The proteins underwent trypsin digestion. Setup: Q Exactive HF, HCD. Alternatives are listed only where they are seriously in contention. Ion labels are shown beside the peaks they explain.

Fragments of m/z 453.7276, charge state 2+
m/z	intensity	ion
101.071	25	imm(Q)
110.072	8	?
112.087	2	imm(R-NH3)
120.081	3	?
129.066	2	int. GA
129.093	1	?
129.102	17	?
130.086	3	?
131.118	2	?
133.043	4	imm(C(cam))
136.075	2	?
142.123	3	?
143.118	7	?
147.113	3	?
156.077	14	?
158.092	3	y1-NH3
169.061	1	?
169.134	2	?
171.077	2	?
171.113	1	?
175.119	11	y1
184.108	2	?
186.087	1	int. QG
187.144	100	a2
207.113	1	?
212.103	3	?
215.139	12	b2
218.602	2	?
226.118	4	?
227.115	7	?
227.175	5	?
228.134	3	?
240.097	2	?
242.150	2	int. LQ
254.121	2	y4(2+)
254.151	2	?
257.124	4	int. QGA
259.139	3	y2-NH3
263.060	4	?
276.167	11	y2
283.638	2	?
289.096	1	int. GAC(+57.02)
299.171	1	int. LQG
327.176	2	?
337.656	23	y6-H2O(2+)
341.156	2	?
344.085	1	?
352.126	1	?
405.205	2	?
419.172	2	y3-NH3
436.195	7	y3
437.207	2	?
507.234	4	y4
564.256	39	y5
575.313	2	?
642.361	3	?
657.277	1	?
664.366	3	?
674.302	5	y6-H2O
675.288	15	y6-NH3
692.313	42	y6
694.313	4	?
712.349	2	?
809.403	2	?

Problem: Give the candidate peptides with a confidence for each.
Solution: TLQGAC(+57.02)TR
Confidence: very strong